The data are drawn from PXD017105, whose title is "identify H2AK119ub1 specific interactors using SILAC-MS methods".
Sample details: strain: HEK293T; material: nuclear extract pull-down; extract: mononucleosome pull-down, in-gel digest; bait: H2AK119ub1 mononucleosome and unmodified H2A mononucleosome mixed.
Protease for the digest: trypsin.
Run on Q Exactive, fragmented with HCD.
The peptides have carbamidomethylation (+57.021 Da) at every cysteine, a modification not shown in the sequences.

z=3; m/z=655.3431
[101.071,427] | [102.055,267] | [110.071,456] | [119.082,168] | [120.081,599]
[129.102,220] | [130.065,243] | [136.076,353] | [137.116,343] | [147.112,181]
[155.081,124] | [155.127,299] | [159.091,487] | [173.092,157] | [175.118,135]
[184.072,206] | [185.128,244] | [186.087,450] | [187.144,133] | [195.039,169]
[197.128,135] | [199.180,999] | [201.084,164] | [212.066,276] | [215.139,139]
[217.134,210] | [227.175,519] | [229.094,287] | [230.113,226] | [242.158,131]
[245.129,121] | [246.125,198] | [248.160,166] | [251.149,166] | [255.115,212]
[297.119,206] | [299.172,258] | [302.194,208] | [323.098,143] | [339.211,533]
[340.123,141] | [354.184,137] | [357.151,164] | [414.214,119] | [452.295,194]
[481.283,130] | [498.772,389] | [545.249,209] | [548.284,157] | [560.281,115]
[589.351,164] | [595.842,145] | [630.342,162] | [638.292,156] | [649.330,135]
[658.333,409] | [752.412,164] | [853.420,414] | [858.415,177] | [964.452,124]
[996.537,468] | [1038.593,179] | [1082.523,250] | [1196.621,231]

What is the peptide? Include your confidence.
NNQGQLIAEPFYHLPSK[Label:13C(6)15N(2)]
Conf.: 99%
Runners-up: n/a

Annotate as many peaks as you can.
| m/z | ion |
|---|---|
| 101.071 | immonium Q |
| 102.055 | immonium E |
| 110.071 | immonium H |
| 120.081 | immonium F |
| 136.076 | immonium Y |
| 137.116 | y1-H2O |
| 155.127 | y1 |
| 212.066 | b2-NH3 |
| 229.094 | b2 |
| 242.158 | y2 |
| 299.172 | internal GQL |
| 339.211 | y3 |
| 340.123 | b3-NH3 |
| 357.151 | b3 |
| 414.214 | internal YHL |
| 452.295 | y4 |
| 498.772 | y8^2+ |
| 545.249 | internal PFYH |
| 589.351 | y5 |
| 638.292 | b6-NH3 |
| 649.330 | precursor-H2O^3+ |
| 658.333 | internal PFYHL |
| 752.412 | y6 |
| 853.420 | b15-NH3^2+ |
| 996.537 | y8 |
| 1196.621 | y10 |

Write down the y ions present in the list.
y1, y2, y3, y4, y5, y6, y8 and y10.

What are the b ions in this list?
b2 and b3.

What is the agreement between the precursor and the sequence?
The theoretical value, m/z 655.3420, yields a relative error of +1.6 ppm.